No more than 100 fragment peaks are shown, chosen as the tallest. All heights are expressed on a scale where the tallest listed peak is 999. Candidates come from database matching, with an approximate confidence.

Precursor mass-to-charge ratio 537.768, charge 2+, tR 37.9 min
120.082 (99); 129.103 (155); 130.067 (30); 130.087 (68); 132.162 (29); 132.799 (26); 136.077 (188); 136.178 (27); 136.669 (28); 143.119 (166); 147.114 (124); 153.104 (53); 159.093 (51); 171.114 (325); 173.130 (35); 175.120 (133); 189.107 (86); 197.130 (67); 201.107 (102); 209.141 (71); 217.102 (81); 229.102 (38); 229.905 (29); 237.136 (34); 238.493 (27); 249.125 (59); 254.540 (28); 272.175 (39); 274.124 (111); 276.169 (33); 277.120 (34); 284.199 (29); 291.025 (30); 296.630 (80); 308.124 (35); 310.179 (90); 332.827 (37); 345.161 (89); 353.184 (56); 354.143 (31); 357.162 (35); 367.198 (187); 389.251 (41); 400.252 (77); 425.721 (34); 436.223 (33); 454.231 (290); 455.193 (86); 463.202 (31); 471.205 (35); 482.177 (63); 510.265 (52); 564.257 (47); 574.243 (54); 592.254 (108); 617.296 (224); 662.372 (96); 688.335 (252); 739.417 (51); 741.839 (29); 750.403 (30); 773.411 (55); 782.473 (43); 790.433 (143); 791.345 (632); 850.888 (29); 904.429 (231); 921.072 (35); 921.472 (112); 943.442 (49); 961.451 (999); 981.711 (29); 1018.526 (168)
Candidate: IGLCAYSGYK, 0.99
Modifications: none | Theoretical neutral mass: 1073.5216 Da | Intensity explained: 62% | Precursor neutral mass: 1073.521 Da | Stretches of unproven order: none
Assigned peaks: y1 +K = 147.11, y2 +Y = 310.18, y3 +G = 367.20, y4 +S = 454.23, y5 +Y = 617.30, y6 +A = 688.34, y7 +C = 791.35, y8 +L = 904.43, y9 +G = 961.45, b2 +IG = 171.11, b3 +L = 284.20, y1-18 = 129.10, y1-17 = 130.09, y4-18 = 436.22, y9-18 = 943.44, b2-18 = 153.10, a2 = 143.12, internal LC-28 = 189.11, internal LC = 217.10, internal GLC = 274.12, internal YSG = 308.12, internal GLCA = 345.16, imm. Y = 136.08

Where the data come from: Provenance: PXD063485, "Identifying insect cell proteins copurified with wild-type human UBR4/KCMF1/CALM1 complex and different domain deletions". The sample originates from Trichoplusia ni. Proteins were subjected to digestion with trypsin. Mass spectrometer: Orbitrap Exploris 480. Fragmentation method: HCD.